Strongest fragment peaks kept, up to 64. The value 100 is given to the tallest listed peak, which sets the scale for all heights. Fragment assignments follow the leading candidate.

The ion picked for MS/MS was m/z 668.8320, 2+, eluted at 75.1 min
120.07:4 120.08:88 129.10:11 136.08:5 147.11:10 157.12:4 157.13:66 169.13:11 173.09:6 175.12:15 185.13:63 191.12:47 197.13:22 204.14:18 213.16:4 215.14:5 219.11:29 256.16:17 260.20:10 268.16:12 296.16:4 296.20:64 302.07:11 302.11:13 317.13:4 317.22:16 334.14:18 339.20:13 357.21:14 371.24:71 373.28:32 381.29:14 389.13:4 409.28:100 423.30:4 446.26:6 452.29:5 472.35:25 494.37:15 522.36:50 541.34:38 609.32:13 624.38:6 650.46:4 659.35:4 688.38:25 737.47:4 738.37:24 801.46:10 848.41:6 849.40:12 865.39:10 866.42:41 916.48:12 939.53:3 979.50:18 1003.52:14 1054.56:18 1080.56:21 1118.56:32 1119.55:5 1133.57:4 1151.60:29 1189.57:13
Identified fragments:
mz,ion
175.12,y1 +R
371.24,y3 +PV
541.34,y5 +GL
688.38,y6 +M(ox)
801.46,y7 +L
916.48,y8 +D
1003.52,y9 +S
1118.56,y10 +D
1189.57,y11 +A
219.11,b2 +FA
334.14,b3 +D
624.38,y6-CH4SO
737.47,y7-CH4SO
939.53,y9-CH4SO
1054.56,y10-CH4SO
191.12,a2
268.16,internal GLP
389.13,internal ADSD
120.08,immonium F
Leading candidate: FADSDLM(ox)GLPVR
Estimated probability: 99%
Modifications: oxidation on M7; Share of listed intensity explained: 35%; Cleavages seen: 9 of 11; Protein's organism: Liquorilactobacillus hordei
Probable co-eluting peptide: ALATLQEYELGK [z=2] - y1 147.11, b2 185.13, y2 204.14, b3 256.16, y3 317.22, b4 357.21, y4 446.26, y5 609.32, y6 738.37, y7 866.42, y8 979.50, y9 1080.56, y10 1151.60

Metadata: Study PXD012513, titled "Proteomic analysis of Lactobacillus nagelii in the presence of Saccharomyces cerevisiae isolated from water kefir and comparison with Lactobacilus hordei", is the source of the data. Sample conditions: organism: Liquorilactobacillus hordei; strain: TMW 1.1822; material: whole culture cells; treatment: none (single culture); time: 10 hour; medium: water kefir medium. Digestion of the proteins employed trypsin. The measurements used Q Exactive HF as the mass spectrometer and HCD for fragmentation.